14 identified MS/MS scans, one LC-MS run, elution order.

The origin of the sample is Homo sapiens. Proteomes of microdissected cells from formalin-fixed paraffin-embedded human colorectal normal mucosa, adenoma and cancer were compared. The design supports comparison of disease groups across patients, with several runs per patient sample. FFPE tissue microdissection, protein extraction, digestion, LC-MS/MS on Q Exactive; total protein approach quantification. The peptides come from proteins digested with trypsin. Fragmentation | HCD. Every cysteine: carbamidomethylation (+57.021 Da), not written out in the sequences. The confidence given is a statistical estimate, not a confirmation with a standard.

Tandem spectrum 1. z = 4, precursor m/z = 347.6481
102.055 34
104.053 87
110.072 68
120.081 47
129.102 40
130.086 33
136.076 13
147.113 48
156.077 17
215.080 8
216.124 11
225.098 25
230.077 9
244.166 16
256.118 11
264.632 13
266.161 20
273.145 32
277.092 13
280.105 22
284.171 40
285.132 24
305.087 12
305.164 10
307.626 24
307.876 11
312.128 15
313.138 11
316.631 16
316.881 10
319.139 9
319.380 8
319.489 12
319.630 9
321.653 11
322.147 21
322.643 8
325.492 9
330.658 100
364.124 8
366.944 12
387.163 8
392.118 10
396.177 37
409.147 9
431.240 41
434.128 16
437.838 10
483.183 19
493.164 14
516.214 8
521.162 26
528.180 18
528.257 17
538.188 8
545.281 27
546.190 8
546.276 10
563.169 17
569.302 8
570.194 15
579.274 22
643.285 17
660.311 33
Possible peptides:
1) NSHEEMDNFHK	near certain
PTMs: none
Precursor error: +0.7 ppm
Organism: Homo sapiens
Fragment matches: {"102.06": "immonium E", "104.05": "immonium M", "110.07": "immonium H", "120.08": "immonium F", "129.10": "y1-H2O", "130.09": "y1-NH3", "147.11": "y1", "216.12": "y3++", "225.10": "int. SH", "230.08": "int. DN", "264.63": "y4-NH3++", "266.16": "y2-H2O", "273.15": "y4++", "284.17": "y2", "285.13": "int. FH", "319.14": "y10++++", "321.65": "y5-H2O++", "322.15": "y5-NH3++", "330.66": "y5++", "396.18": "y6++", "431.24": "y3", "483.18": "int. SHEE", "516.21": "y8-H2O++", "528.26": "y4-NH3", "545.28": "y4", "643.29": "y5-NH3", "660.31": "y5"}

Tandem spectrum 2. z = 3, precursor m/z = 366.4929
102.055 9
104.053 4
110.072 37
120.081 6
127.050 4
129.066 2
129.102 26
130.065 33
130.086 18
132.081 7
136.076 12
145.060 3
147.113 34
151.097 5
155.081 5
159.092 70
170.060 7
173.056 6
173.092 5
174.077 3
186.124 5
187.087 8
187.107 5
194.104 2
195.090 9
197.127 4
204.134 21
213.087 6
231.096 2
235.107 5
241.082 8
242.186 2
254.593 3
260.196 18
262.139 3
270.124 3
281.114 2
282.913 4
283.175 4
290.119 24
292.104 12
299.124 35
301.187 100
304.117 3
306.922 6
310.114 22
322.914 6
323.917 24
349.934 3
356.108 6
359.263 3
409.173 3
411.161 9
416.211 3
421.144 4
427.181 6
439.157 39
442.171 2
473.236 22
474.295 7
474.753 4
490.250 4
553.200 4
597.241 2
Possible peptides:
1) HGDEWGDPGK	near certain
PTMs: none
Precursor error: -0.5 ppm
Organism: Homo sapiens
Fragment matches: {"102.06": "immonium E", "110.07": "immonium H", "129.10": "y1-H2O", "130.09": "y1-NH3", "145.06": "int. GD-CO", "147.11": "y1", "151.10": "y3++", "155.08": "int. PG", "159.09": "immonium W", "173.06": "int. GD", "186.12": "y2-H2O", "187.11": "y2-NH3", "195.09": "b2", "204.13": "y2", "213.09": "int. DP", "283.18": "y3-H2O", "292.10": "b3-H2O", "301.19": "y3", "304.12": "b5-H2O++", "310.11": "b3", "411.16": "a4", "416.21": "y4", "421.14": "b4-H2O", "439.16": "b4", "473.24": "y5"}

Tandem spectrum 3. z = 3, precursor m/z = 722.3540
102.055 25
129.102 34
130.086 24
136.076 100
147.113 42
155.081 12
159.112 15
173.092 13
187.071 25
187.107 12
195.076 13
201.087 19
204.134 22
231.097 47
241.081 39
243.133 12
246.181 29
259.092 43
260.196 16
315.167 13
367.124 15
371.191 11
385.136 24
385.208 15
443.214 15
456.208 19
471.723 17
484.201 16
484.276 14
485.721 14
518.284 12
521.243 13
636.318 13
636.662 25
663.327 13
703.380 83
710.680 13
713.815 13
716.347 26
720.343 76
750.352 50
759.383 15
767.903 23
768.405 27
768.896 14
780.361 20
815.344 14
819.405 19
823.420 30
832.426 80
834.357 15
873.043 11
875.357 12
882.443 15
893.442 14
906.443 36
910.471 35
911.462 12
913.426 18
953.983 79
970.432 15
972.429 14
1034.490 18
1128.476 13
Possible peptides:
1) EESGVEEPAHRAGIEIQEGK	very likely
PTMs: none
Precursor error: +0.2 ppm
Organism: Homo sapiens
Fragment matches: {"102.06": "a1", "129.10": "y1-H2O", "130.09": "y1-NH3", "147.11": "y1", "187.07": "int. EG", "187.11": "y2-NH3", "204.13": "y2", "231.10": "a2", "241.08": "b2-H2O", "243.13": "int. IE", "259.09": "b2", "315.17": "y3-H2O", "371.19": "int. EIQ", "385.14": "b4-H2O", "484.20": "b5-H2O", "484.28": "int. IEIQ", "703.38": "y13++", "716.35": "p-H2O+++", "759.38": "y14-NH3++", "767.90": "y14++", "768.41": "y14++ isotope", "823.42": "y15-H2O++", "832.43": "y15++", "910.47": "y17++", "953.98": "y18++"}

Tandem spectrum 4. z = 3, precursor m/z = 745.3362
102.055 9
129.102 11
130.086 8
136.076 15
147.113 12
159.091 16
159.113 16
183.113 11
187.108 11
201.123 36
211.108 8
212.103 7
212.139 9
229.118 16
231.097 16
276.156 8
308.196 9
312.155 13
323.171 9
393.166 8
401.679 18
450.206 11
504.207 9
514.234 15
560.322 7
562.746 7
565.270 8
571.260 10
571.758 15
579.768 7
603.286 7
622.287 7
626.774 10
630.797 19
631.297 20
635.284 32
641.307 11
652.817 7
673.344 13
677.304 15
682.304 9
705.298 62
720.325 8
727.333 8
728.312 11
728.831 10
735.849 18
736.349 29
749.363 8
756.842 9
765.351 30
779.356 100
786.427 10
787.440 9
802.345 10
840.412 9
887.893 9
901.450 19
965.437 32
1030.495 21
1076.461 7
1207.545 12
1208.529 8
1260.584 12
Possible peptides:
1) SQDRM(+15.99)APPQNQWPNYEEK	near certain
PTMs: oxidation on M5
Precursor error: +0.4 ppm
Organism: Homo sapiens
Fragment matches: {"102.06": "immonium E", "129.10": "y1-H2O", "130.09": "y1-NH3", "136.08": "immonium Y", "147.11": "y1", "159.09": "immonium W", "212.10": "int. PN", "276.16": "y2", "323.17": "int. PPQ", "393.17": "b7-NH3++", "401.68": "b7++", "450.21": "b8++", "504.21": "int. PNYE", "514.23": "b9++", "562.75": "b10-NH3++", "565.27": "int. PPQNQ", "571.26": "b10++", "626.77": "b11-NH3++", "635.28": "b11++", "677.30": "a6", "682.30": "y5", "705.30": "b6", "756.84": "y12-NH3++", "765.35": "y12++", "779.36": "y6", "802.35": "b7", "965.44": "y7", "1076.46": "y8-NH3", "1207.55": "y9"}

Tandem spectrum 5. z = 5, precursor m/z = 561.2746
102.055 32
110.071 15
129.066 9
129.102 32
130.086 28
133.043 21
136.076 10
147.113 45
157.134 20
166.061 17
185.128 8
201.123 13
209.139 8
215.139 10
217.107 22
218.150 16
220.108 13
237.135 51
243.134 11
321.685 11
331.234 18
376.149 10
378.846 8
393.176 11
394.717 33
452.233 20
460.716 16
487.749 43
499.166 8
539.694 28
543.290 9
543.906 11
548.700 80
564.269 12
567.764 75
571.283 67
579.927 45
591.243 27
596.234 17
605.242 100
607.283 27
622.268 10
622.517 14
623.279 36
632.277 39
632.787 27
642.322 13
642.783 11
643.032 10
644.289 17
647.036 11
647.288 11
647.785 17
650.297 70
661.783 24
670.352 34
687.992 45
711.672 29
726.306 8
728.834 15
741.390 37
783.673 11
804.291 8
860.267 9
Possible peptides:
1) VREGEVALEELRSNNADCQAEREK	very likely
PTMs: only the fixed ones
Precursor error: +0.1 ppm
Organism: Homo sapiens
Fragment matches: {"102.06": "immonium E", "129.10": "y1-H2O", "130.09": "y1-NH3", "133.04": "immonium C(cam)", "147.11": "y1", "460.72": "y7++", "543.29": "y4-H2O", "564.27": "y14+++", "571.28": "b5", "607.28": "y15+++", "650.30": "y16+++", "670.35": "b6", "687.99": "y17+++", "711.67": "y18+++", "741.39": "b7"}

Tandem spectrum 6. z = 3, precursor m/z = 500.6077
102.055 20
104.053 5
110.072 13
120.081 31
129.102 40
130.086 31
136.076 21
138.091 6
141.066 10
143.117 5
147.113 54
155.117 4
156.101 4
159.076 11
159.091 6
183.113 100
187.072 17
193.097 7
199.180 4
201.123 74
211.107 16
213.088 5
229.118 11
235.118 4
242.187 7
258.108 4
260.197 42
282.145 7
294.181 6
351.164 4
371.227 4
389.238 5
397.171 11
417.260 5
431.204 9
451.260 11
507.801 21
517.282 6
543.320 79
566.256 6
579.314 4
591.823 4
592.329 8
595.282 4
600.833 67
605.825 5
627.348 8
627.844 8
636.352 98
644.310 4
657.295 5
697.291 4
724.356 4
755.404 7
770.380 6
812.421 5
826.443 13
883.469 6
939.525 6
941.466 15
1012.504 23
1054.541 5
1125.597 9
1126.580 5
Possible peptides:
1) EVADAIRLNEELK	near certain
PTMs: none
Precursor error: +1.4 ppm
Organism: Homo sapiens
Fragment matches: {"102.06": "a1", "129.10": "y1-H2O", "130.09": "y1-NH3", "147.11": "y1", "159.08": "int. AD-CO", "187.07": "int. AD", "201.12": "a2", "211.11": "b2-H2O", "229.12": "b2", "242.19": "y2-H2O", "258.11": "int. ADA", "260.20": "y2", "282.15": "b3-H2O", "371.23": "y3-H2O", "389.24": "y3", "397.17": "b4-H2O", "451.26": "y7++", "507.80": "y8++", "543.32": "y9++", "591.82": "y10-H2O++", "600.83": "y10++", "627.35": "y11-H2O++", "627.84": "y11-NH3++", "636.35": "y11++", "755.40": "b7"}

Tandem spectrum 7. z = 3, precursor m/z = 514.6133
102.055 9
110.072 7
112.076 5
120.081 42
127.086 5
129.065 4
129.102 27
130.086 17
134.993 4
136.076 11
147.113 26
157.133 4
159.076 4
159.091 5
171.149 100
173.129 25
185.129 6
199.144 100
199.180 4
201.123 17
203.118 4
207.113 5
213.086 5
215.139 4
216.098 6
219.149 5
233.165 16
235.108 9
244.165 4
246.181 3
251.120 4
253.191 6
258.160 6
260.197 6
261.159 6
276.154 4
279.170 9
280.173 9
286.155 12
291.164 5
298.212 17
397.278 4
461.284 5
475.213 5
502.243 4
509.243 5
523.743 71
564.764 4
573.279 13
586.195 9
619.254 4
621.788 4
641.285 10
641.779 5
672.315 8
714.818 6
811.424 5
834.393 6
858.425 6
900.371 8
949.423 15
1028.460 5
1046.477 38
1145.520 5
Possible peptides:
1) VVVVVPN(+0.98)EEDWKK	near certain
PTMs: deamidation on N7
Precursor error: +2.8 ppm
Organism: Homo sapiens
Fragment matches: {"102.06": "immonium E", "129.10": "y1-H2O", "130.09": "y1-NH3", "147.11": "y1", "159.09": "immonium W", "171.15": "a2", "199.14": "b2", "213.09": "int. PN(+0.98)", "298.21": "b3", "397.28": "b4", "461.28": "y3", "475.21": "y7++", "523.74": "y8++", "564.76": "y9-NH3++", "573.28": "y9++", "586.20": "int. PN(+0.98)EED", "834.39": "y6", "949.42": "y7", "1028.46": "y8-H2O", "1046.48": "y8"}

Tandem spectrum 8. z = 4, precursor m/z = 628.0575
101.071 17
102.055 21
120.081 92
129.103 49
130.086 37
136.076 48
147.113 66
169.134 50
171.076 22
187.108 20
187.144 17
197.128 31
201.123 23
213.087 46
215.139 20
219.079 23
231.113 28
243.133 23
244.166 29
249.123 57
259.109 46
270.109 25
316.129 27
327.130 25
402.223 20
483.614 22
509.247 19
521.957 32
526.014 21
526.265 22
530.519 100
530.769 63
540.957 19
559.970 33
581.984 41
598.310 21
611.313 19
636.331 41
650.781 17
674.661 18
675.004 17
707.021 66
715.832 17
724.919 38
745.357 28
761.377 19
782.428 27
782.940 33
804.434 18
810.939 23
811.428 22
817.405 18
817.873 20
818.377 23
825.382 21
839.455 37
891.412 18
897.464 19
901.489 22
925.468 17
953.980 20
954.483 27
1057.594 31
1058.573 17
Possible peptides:
1) EFGGPDGGDGGN(+0.98)GGHVILRVDQQVK	very likely
PTMs: deamidation on N12
Precursor error: +0.6 ppm
Organism: Homo sapiens
Fragment matches: {"101.07": "immonium Q", "102.06": "a1", "120.08": "immonium F", "129.10": "y1-H2O", "130.09": "y1-NH3", "147.11": "y1", "249.12": "a2", "259.11": "b2-H2O", "270.11": "int. GPD", "316.13": "b3-H2O", "327.13": "int. GGPD", "483.61": "y13+++", "521.96": "y14+++", "540.96": "y15+++", "559.97": "y16+++", "598.31": "y17+++", "636.33": "y19+++", "674.66": "y20+++", "707.02": "y21+++", "724.92": "y13++", "782.43": "y14++", "810.94": "y15++", "839.46": "y16++", "925.47": "y18++", "953.98": "y19++", "954.48": "y19++ isotope"}

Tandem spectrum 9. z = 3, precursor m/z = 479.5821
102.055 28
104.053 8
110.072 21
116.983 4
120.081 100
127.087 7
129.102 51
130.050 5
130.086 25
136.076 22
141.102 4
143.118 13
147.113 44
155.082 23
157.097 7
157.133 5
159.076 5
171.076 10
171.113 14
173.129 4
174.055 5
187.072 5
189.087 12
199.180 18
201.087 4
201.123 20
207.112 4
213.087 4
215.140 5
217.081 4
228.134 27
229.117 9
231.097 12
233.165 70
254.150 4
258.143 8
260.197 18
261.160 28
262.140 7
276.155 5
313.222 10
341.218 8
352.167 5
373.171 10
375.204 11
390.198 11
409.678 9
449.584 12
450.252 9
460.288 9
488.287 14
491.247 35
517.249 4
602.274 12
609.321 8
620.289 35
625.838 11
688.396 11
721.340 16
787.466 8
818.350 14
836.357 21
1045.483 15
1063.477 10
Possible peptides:
1) LFIGGLN(+0.98)TETNEK	near certain
PTMs: deamidation on N7
Precursor error: +3.5 ppm
Fragment matches: {"102.06": "immonium E", "120.08": "immonium F", "129.10": "y1-H2O", "130.09": "y1-NH3", "143.12": "int. IG-CO", "147.11": "y1", "171.11": "int. IG", "189.09": "int. N(+0.98)T-CO", "201.12": "int. LN(+0.98)-CO", "213.09": "int. TE-H2O", "217.08": "int. N(+0.98)T", "228.13": "int. IGG", "229.12": "int. LN(+0.98)", "231.10": "int. TE", "233.17": "a2", "258.14": "y2-H2O", "261.16": "b2", "276.16": "y2", "341.22": "int. IGGL", "352.17": "y6-H2O++", "373.17": "y3-NH3", "375.20": "int. FIGG", "390.20": "y3", "409.68": "y7-H2O++", "460.29": "a5", "488.29": "b5", "491.25": "y4", "602.27": "y5-H2O", "620.29": "y5", "721.34": "y6", "818.35": "y7-H2O", "836.36": "y7", "1045.48": "y10-H2O"}

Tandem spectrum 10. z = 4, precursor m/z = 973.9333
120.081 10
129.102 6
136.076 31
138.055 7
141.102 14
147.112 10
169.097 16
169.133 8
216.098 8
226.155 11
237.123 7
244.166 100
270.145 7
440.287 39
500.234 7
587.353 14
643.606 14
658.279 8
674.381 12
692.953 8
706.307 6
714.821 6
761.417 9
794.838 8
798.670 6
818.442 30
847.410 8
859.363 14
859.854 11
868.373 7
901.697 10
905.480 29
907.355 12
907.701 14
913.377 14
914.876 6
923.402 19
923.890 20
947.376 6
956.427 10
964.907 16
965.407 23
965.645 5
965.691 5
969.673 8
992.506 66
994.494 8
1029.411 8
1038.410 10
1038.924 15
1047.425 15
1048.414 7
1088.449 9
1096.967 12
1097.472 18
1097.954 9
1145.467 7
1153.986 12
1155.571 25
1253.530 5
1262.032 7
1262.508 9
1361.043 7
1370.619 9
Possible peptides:
1) PATETSMNTASHSLCEQTM(+15.99)VNSENTYSSGSSFPVPK	near certain
PTMs: oxidation on M19
Precursor error: +4.3 ppm
Organism: Homo sapiens
Fragment matches: {"120.08": "immonium F", "129.10": "y1-H2O", "136.08": "immonium Y", "141.10": "a2", "147.11": "y1", "169.10": "b2", "216.10": "int. NT", "226.16": "y2-H2O", "244.17": "y2", "270.15": "b3", "440.29": "y4", "500.23": "b5", "587.35": "y5", "658.28": "b13++", "674.38": "y6", "706.31": "b14-NH3++", "714.82": "b14++", "761.42": "y7", "794.84": "b15++", "818.44": "y8", "859.36": "b16++", "905.48": "y9", "914.88": "b17-NH3++", "923.40": "b17++", "964.91": "b18-H2O++", "965.41": "b18-NH3++", "969.67": "p-NH3++++", "992.51": "y10", "1038.41": "b19-H2O++", "1038.92": "b19-NH3++", "1047.43": "b19++", "1088.45": "b20-NH3++", "1096.97": "b20++", "1097.47": "b20++ isotope", "1145.47": "b21-NH3++", "1153.99": "b21++", "1155.57": "y11", "1253.53": "b23-NH3++", "1262.03": "b23++", "1361.04": "b25-NH3++"}

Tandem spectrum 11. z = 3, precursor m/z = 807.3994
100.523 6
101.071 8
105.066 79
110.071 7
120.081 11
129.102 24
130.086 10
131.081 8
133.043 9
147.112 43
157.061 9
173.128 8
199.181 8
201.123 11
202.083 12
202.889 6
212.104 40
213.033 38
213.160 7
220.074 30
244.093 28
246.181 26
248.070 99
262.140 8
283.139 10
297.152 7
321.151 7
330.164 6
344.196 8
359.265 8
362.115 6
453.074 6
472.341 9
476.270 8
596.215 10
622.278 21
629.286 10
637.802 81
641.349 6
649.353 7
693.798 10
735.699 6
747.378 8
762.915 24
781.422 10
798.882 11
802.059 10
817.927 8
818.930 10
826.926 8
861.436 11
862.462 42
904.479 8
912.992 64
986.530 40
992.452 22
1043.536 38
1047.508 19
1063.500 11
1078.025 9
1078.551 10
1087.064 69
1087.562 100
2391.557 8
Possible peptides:
1) SCSNFTAQALN(+0.98)HGTETEVLLVK	very likely
PTMs: deamidation on N11
Precursor error: +3.1 ppm
Organism: Homo sapiens
Fragment matches: {"101.07": "immonium Q", "110.07": "immonium H", "120.08": "immonium F", "129.10": "y1-H2O", "130.09": "y1-NH3", "133.04": "immonium C(cam)", "147.11": "y1", "202.08": "int. SN", "213.16": "int. VL", "220.07": "a2", "246.18": "y2", "248.07": "b2", "330.16": "int. TEV", "359.27": "y3", "362.12": "int. CSN", "472.34": "y4", "596.22": "b5", "762.92": "y14++", "817.93": "y15-H2O++", "862.46": "y16++", "904.48": "y17-NH3++", "912.99": "y17++", "986.53": "y18++", "1043.54": "y19++", "1078.55": "y20-NH3++", "1087.06": "y20++", "1087.56": "y20++ isotope"}

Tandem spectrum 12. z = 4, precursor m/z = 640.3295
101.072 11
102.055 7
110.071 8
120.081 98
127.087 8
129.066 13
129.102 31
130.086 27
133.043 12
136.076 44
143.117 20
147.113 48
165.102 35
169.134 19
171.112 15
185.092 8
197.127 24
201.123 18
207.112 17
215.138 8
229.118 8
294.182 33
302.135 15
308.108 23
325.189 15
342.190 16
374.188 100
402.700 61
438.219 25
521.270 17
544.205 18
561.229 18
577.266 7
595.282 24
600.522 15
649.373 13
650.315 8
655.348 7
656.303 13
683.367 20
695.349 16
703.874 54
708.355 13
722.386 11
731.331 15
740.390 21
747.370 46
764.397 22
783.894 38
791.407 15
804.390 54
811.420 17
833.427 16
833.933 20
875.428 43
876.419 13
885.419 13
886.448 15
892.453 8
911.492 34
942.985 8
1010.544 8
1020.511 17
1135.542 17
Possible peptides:
1) QMTEAIGPSTIRDLAVAGPEM(+15.99)QVK	very likely
PTMs: oxidation on M21
Precursor error: +0.3 ppm
Organism: Homo sapiens
Fragment matches: {"101.07": "a1", "102.06": "immonium E", "129.07": "int. AG", "129.10": "y1-H2O", "130.09": "y1-NH3", "143.12": "int. IG-CO", "147.11": "y1", "171.11": "int. IG", "185.09": "int. PS", "197.13": "int. TI-H2O", "201.12": "int. DL-CO", "215.14": "int. TI", "229.12": "int. DL", "302.14": "int. TEA", "325.19": "int. VAGP", "342.19": "y6-CH4SO++", "374.19": "y6++", "402.70": "y7++", "438.22": "y8++", "521.27": "y4", "544.21": "b5-NH3", "561.23": "b5", "650.32": "y5", "656.30": "b6-H2O", "683.37": "y6-CH4SO", "731.33": "b7", "740.39": "y7-CH4SO", "747.37": "y6", "783.89": "b15-H2O++", "804.39": "y7", "833.43": "b16-H2O++", "833.93": "b16-NH3++", "875.43": "y8", "942.99": "y18++"}

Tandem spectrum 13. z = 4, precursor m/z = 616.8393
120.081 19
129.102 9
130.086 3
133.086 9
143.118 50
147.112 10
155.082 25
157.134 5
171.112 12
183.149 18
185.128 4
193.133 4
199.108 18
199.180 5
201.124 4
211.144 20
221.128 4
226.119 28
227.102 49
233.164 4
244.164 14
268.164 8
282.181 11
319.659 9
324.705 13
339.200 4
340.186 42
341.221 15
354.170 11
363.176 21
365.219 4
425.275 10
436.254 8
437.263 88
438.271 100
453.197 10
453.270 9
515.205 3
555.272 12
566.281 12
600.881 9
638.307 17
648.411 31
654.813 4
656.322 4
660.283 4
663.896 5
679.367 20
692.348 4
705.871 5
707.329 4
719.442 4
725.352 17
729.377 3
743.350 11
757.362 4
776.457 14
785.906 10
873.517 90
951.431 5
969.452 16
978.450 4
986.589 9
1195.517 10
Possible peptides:
1) GIPLATGDTSPEPELLPGAPLPPPK	very likely
PTMs: none
Precursor error: +0.8 ppm
Organism: Homo sapiens
Fragment matches: {"129.10": "y1-H2O", "130.09": "y1-NH3", "143.12": "a2", "147.11": "y1", "155.08": "int. PG", "157.13": "int. LA-CO", "171.11": "b2", "183.15": "int. IP-CO", "185.13": "int. LA", "199.11": "int. PE-CO", "211.14": "int. IP", "226.12": "int. PGA", "227.10": "int. PE", "244.16": "y2", "268.16": "b3", "282.18": "int. PLA", "324.71": "y6++", "339.20": "int. LPGA", "340.19": "int. PEL", "341.22": "y3", "436.25": "int. PGAPL", "437.26": "y9++", "438.27": "y4", "453.20": "int. PEPE", "453.27": "int. PELL", "555.27": "int. PLATGD", "566.28": "int. PEPEL", "648.41": "y6", "679.37": "int. PEPELL", "719.44": "y7", "776.46": "y8", "873.52": "y9", "986.59": "y10"}

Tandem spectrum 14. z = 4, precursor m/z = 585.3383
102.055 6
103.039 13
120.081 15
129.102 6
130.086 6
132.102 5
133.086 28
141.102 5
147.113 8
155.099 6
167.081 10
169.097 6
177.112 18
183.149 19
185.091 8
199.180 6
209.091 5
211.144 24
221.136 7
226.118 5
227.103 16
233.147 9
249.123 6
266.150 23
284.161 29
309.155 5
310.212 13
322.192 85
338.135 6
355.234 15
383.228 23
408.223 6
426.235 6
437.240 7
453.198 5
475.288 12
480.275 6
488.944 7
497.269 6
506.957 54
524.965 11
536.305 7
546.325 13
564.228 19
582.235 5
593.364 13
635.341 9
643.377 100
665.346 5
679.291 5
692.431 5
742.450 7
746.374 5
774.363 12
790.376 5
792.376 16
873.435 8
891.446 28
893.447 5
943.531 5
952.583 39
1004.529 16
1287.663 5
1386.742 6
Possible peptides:
1) EPEPEPIVLPSVVPLVPAGTVAK	near certain
PTMs: none
Precursor error: +1.9 ppm
Organism: Homo sapiens
Fragment matches: {"102.06": "a1", "129.10": "y1-H2O", "130.09": "y1-NH3", "141.10": "int. PA-CO", "147.11": "y1", "167.08": "int. PS-H2O", "169.10": "int. PA", "183.15": "int. PI-CO", "185.09": "int. PS", "209.09": "b2-H2O", "211.14": "int. PI", "226.12": "int. PAG", "227.10": "b2", "266.15": "int. PSV-H2O", "284.16": "int. PSV", "310.21": "int. PIV", "322.19": "y7++", "338.14": "b3-H2O", "383.23": "int. PSVV", "426.24": "int. PAGTV", "437.24": "int. PEPI", "453.20": "b4", "475.29": "y5", "497.27": "int. PAGTVA", "536.31": "int. PEPIV", "546.33": "y6", "564.23": "b5-H2O", "582.24": "b5", "593.36": "int. PSVVPL", "643.38": "y7", "679.29": "b6", "742.45": "y8", "774.36": "b7-H2O", "792.38": "b7", "873.44": "b8-H2O", "891.45": "b8", "952.58": "y10", "1004.53": "b9", "1386.74": "b13"}